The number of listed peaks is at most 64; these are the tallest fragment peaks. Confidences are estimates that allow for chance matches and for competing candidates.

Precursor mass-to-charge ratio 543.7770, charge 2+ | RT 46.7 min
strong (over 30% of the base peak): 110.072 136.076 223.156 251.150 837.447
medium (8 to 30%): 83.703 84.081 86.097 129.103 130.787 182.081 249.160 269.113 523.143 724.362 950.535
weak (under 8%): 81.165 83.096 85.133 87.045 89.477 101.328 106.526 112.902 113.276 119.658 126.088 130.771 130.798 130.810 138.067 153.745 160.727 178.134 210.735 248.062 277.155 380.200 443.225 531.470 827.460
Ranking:
  KYAQLDVSY (confidence 90%)
Modified residues: none | Molecular formula: C50H75N11O16 | Calculated monoisotopic mass: 1085.5393 Da | Error: +0.1 ppm | Explained intensity: 20% | Bonds covered: 3 of 8 | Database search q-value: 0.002 | Protein match: Glycine N-acyltransferase-like protein 1 (GLYATL1, Q969I3) | Location: 170-178
Matched peaks: 136.076 Imm-Y, 84.081 Imm-K-NH3, 182.081 y1, 724.362 y6, 269.113 y2, 86.097 Imm-L/I

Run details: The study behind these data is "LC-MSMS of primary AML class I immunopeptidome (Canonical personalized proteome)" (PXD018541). This sample is of Homo sapiens origin. Recorded for this sample: material: leukemic blasts; clinical group: acute myeloid leukemia; extract: MHC class I peptides. The peptides under study were measured in the absence of a protease digestion step. Data were collected on Q Exactive HF.